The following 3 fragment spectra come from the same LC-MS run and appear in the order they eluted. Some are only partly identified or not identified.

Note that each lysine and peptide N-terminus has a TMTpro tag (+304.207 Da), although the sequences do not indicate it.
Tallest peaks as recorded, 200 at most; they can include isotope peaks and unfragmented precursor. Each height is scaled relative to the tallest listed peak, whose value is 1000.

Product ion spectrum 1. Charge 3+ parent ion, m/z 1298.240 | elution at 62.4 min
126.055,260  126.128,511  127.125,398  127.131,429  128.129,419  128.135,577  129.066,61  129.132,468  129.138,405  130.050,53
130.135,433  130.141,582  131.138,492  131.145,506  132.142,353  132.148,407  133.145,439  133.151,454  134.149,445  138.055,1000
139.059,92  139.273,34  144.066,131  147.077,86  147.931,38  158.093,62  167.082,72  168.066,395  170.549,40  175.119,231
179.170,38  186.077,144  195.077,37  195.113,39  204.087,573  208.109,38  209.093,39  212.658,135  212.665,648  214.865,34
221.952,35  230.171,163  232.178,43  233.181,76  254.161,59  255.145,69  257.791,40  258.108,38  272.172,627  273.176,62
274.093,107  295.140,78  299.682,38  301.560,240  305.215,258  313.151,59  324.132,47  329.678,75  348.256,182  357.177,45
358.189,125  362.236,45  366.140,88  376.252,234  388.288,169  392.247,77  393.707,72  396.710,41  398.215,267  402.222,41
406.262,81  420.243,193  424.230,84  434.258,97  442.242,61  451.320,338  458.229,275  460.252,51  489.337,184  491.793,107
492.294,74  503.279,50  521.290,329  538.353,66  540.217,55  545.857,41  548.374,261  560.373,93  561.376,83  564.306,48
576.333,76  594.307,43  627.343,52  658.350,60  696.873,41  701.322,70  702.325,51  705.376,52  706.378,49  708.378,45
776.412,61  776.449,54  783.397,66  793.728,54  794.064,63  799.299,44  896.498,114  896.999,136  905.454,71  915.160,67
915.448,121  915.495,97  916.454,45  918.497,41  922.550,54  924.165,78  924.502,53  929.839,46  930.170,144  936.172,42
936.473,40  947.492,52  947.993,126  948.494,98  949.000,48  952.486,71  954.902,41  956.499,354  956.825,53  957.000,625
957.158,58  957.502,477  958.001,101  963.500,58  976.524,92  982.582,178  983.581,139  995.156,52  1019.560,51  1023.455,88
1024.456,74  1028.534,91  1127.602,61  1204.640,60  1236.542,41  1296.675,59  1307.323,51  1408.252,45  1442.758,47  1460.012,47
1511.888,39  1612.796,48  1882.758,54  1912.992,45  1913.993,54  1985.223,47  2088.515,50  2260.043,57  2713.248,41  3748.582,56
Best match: DSSGQEDET(+79.97)QSSN(+0.98)DDPSQSVTSQDAQEIIRPR picked at isotope +1
Estimated confidence: toss-up
Also possible: DSSGQEDET(+79.97)Q(+0.98)SSNDDPSQSVTSQDAQEIIRPR picked at isotope +1 (long shot); DSSGQEDET(+79.97)QSSNDDPSQSVTSQDAQEIIRPR picked at isotope +2 (long shot); DSSGQEDETQS(+79.97)SNDDPSQSVTSQDAQEIIRPR picked at isotope +2 (long shot)
Explained peaks under the best match: 175.119 y1, 272.172 y2, 392.247 y6^2, 982.582 y8, 491.793 y8^2, 956.499 y17^2, 420.243 b1, 594.307 b3, 1023.455 b7, 158.093 y1-NH3, 254.161 y2-H2O, 255.145 y2-NH3, 947.492 y17-H2O^2, 947.993 y17-NH3^2, 1882.758 b15-H3PO4, 305.215 intact tag, 126.128 tag reporter, 127.125 tag reporter, 127.131 tag reporter, 128.129 tag reporter, 128.135 tag reporter, 129.132 tag reporter, 129.138 tag reporter, 130.135 tag reporter, 130.141 tag reporter, 131.138 tag reporter, 131.145 tag reporter, 132.142 tag reporter, 132.148 tag reporter, 133.145 tag reporter, 133.151 tag reporter, 134.149 tag reporter, 273.176 y2 13C, 492.294 y8^2 13C, 948.494 y17-NH3^2 13C, 949.000 y17-NH3^2 13C2, 957.000 y17^2 13C, 957.502 y17^2 13C2, 958.001 y17^2 13C3, 983.581 y8 13C, 1024.456 b7 13C

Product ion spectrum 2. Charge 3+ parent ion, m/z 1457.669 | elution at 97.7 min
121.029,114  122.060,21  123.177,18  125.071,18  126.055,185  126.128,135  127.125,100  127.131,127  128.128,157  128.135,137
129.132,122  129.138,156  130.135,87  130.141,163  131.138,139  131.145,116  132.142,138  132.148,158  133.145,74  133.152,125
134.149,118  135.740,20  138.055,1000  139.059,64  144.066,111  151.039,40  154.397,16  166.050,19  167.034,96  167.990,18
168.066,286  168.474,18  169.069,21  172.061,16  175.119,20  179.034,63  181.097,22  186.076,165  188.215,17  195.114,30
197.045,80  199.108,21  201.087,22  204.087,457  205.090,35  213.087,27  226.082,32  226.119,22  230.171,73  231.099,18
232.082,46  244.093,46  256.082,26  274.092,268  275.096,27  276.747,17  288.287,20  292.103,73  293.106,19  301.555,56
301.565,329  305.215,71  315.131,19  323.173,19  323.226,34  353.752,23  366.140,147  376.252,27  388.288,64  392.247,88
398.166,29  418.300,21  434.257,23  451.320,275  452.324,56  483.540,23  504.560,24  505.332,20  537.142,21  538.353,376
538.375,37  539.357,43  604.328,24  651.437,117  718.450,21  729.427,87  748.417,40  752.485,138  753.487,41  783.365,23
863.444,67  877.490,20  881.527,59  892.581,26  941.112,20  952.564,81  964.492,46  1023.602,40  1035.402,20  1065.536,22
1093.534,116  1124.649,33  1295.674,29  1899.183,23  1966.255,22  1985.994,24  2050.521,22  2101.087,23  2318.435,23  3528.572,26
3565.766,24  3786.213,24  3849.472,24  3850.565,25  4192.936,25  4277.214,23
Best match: SLQDDTEPENGS(+79.97)DISSAENEQTEADQATAAETLSK picked at isotope +1
Estimated confidence: long shot
Also possible: SLQDDTEPENGSDISS(+79.97)AENEQTEADQATAAETLSK picked at isotope +1 (long shot); SLQDDTEPENGSDIS(+79.97)SAENEQTEADQATAAETLSK picked at isotope +1 (long shot); SLQDDTEPENGSDISSAENEQT(+79.97)EADQATAAETLSK picked at isotope +1 (long shot)
Explained peaks under the best match: 451.320 y1, 538.353 y2, 651.437 y3, 752.485 y4, 881.527 y5, 952.564 y6, 1023.602 y7, 1124.649 y8, 392.247 b1, 505.332 b2, 748.417 b4, 863.444 b5, 964.492 b6, 1093.534 b7, 1065.536 a7, 315.131 int(AEN), 398.166 int(PENG), 305.215 intact tag, 126.128 tag reporter, 127.125 tag reporter, 127.131 tag reporter, 128.128 tag reporter, 128.135 tag reporter, 129.132 tag reporter, 129.138 tag reporter, 130.135 tag reporter, 130.141 tag reporter, 131.138 tag reporter, 131.145 tag reporter, 132.142 tag reporter, 132.148 tag reporter, 133.145 tag reporter, 133.152 tag reporter, 134.149 tag reporter, 452.324 y1 13C, 539.357 y2 13C, 753.487 y4 13C

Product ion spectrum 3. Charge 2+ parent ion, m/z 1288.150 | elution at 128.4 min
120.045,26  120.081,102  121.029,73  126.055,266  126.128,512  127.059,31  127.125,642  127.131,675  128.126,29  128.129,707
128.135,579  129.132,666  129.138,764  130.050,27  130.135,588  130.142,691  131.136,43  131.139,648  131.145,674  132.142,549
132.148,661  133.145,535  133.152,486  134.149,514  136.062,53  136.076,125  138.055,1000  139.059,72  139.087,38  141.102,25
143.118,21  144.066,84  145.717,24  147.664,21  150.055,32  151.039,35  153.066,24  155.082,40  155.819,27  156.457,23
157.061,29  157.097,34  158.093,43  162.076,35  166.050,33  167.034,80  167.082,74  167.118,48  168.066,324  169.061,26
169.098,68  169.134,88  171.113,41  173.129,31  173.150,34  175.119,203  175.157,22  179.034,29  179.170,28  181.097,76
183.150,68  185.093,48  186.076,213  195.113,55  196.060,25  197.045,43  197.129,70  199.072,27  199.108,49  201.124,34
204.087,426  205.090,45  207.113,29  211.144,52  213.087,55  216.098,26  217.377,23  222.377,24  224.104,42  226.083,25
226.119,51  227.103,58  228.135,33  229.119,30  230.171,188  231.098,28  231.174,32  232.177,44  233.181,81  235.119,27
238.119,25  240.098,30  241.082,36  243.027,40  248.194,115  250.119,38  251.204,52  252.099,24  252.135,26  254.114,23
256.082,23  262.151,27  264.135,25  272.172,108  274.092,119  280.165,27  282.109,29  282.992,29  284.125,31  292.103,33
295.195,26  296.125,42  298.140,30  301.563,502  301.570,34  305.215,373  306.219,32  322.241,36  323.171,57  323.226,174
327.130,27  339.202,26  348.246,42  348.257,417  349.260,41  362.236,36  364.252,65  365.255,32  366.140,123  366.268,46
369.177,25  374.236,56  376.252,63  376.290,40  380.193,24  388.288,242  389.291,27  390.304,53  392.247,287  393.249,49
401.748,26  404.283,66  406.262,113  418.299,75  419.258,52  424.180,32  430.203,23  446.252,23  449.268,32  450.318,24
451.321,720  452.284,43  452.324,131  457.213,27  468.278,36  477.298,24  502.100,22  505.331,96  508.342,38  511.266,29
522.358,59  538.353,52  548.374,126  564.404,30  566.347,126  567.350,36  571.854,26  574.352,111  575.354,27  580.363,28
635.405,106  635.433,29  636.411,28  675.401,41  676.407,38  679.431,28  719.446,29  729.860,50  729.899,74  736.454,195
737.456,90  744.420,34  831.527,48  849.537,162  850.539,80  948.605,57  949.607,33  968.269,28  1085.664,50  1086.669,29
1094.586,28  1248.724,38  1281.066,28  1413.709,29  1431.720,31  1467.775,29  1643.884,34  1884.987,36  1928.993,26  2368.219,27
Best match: SLS(+79.97)TS(+79.97)GESLYHVLGLDK picked at isotope +1
Estimated confidence: toss-up
Also possible: SLST(+79.97)S(+79.97)GESLYHVLGLDK picked at isotope +1 (long shot); SLS(+79.97)TSGES(+79.97)LYHVLGLDK picked at isotope +1 (long shot); SLS(+79.97)TSGESLY(+79.97)HVLGLDK picked at isotope +1 (long shot)
Explained peaks under the best match: 451.321 y1, 566.347 y2, 679.431 y3, 736.454 y4, 849.537 y5, 948.605 y6, 1085.664 y7, 1248.724 y8, 392.247 b1, 505.331 b2, 831.527 y5-H2O, 574.352 b3-H3PO4, 675.401 b4-H3PO4, 364.252 a1, 136.076 immonium Y, 305.215 intact tag, 126.128 tag reporter, 127.125 tag reporter, 127.131 tag reporter, 128.126 tag reporter, 128.129 tag reporter, 128.135 tag reporter, 129.132 tag reporter, 129.138 tag reporter, 130.135 tag reporter, 130.142 tag reporter, 131.136 tag reporter, 131.139 tag reporter, 131.145 tag reporter, 132.142 tag reporter, 132.148 tag reporter, 133.145 tag reporter, 133.152 tag reporter, 134.149 tag reporter, 306.219 intact tag 13C, 365.255 a1 13C, 393.249 b1 13C, 452.324 y1 13C, 567.350 y2 13C, 575.354 b3-H3PO4 13C, 676.407 b4-H3PO4 13C, 737.456 y4 13C, 850.539 y5 13C, 949.607 y6 13C, 1086.669 y7 13C

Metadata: Sample organism: Mus musculus. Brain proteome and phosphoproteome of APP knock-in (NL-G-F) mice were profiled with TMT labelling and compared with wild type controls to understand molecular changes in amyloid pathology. Sample details: material: brain. Proteolysis: trypsin. How were the spectra acquired? On Q Exactive HF, using HCD.